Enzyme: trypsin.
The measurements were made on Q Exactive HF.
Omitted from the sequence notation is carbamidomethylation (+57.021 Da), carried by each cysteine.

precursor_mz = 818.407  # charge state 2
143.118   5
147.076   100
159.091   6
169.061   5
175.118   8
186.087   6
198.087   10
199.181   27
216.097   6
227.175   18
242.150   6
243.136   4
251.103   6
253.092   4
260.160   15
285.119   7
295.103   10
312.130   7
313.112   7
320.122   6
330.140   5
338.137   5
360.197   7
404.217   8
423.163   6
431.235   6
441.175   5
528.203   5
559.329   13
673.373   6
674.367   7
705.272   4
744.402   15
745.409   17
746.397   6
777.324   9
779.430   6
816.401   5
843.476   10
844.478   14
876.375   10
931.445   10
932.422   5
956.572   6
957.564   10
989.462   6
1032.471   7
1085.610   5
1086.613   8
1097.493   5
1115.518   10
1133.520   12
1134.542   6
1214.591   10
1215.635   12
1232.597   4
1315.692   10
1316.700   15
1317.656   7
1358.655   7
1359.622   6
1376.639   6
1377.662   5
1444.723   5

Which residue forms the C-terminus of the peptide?
Q (glutamine).

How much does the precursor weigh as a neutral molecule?
Applying (m/z − 1.00728) × 2 yields 1634.799 Da.

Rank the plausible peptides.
{"LIMYSAHDTTVSGLQ": "very strong, 99%"}

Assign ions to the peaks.
y1 = 147.076 | a2 = 199.181 | b2 = 227.175 | y2-H2O = 242.150 | y2-NH3 = 243.136 | YS internal = 251.103 | HD internal = 253.092 | y2 = 260.160 | y4 = 404.217 | b7 = 816.401 | b8 = 931.445 | b9 = 1032.471 | y11 = 1115.518 | b10 = 1133.520 | b11-H2O = 1214.591 | b11 = 1232.597 | b13-H2O = 1358.655 | b13 = 1376.639